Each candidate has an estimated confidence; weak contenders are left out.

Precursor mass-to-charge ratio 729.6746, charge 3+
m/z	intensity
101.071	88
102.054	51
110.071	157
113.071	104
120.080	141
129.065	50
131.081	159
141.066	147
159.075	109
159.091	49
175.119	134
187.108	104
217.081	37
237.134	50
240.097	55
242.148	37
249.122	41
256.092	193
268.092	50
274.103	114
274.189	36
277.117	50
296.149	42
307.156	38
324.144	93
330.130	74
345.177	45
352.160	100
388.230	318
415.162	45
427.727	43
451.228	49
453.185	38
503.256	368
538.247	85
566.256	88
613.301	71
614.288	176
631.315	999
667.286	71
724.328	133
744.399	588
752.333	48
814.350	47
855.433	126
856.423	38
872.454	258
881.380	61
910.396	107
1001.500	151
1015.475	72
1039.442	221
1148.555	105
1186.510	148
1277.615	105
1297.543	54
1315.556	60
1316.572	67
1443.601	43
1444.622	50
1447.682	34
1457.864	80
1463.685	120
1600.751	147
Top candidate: GTDVDVHWEFEQIQDNVR 0.99
Modifications: none; Calculated mass: 2186.0029 Da; Precursor mass error: -0.4 ppm; Matched intensity: 84%; Backbone bonds with an ion: 14 of 17
Ion assignments:
  101.071 immonium Q
  102.054 immonium E
  110.071 immonium H
  120.080 immonium F
  131.081 a2
  141.066 b2-H2O
  159.075 b2
  159.091 immonium W
  175.119 y1
  217.081 int TD
  237.134 int VH
  242.148 int QI
  249.122 int EF-CO
  256.092 b3-H2O
  274.103 b3
  274.189 y2
  277.117 int EF
  296.149 int HW-CO
  307.156 y5-H2O 2+
  324.144 int HW
  330.130 int DVD
  352.160 int DVH
  388.230 y3
  427.727 y7-H2O 2+
  451.228 int VDVH
  453.185 int HWE
  503.256 y4
  613.301 y5-H2O
  614.288 y5-NH3
  631.315 y5
  724.328 b7
  744.399 y6
  855.433 y7-NH3
  872.454 y7
  910.396 b8
  1001.500 y8
  1039.442 b9
  1148.555 y9
  1186.510 b10
  1277.615 y10
  1297.543 b11-H2O
  1315.556 b11
  1443.601 b12
  1463.685 y11
  1600.751 y12

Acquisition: Experimental condition: material: cells. Protease: trypsin. The data come from Orbitrap Fusion Lumos.